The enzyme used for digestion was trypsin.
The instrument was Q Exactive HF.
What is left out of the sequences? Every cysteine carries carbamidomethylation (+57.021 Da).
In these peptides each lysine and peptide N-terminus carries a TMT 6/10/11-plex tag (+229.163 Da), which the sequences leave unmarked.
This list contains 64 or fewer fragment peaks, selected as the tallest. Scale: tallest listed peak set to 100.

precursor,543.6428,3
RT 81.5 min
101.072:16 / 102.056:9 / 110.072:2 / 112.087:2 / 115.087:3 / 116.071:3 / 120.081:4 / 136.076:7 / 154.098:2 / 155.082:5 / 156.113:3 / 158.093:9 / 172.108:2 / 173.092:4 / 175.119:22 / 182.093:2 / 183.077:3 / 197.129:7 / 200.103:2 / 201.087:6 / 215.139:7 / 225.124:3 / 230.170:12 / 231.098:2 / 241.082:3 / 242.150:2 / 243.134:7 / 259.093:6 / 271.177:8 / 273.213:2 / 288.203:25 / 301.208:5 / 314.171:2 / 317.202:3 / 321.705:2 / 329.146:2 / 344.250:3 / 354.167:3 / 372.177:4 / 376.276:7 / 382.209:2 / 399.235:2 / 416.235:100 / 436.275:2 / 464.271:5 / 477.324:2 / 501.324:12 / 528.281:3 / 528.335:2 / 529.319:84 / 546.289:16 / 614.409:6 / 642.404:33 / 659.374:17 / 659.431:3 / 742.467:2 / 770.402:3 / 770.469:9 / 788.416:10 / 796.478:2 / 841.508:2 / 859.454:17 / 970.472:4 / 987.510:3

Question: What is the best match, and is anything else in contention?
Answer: AN[+0.9840]LLQAEIEELR
ID confidence: confident, 99%

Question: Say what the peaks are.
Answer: 101.072 = immonium Q, 102.056 = immonium E, 112.087 = immonium R-NH3, 158.093 = y(1)-NH3, 172.108 = int(QA-CO), 173.092 = int(AE-CO), 175.119 = y(1), 183.077 = int(AE-H2O), 200.103 = int(QA), 201.087 = int(AE), 215.139 = int(EI-CO), 225.124 = int(EI-H2O), 230.170 = tag ion, 231.098 = int(EE-CO), 241.082 = int(EE-H2O), 242.150 = int(LQ), 243.134 = int(EI), 259.093 = int(EE), 271.177 = y(2)-NH3, 273.213 = a(1), 288.203 = y(2), 301.208 = b(1), 314.171 = int(AEI), 329.146 = int(QAE), 354.167 = int(EIE-H2O), 372.177 = int(EIE), 399.235 = y(3)-H2O, 416.235 = b(2), 501.324 = a(3), 528.281 = y(4)-H2O, 529.319 = b(3), 546.289 = y(4), 614.409 = a(4), 642.404 = b(4), 659.374 = y(5), 742.467 = a(5), 770.402 = y(6)-H2O, 770.469 = b(5), 788.416 = y(6), 859.454 = y(7), 987.510 = y(8)

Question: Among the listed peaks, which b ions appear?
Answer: b1, b2, b3, b4 and b5.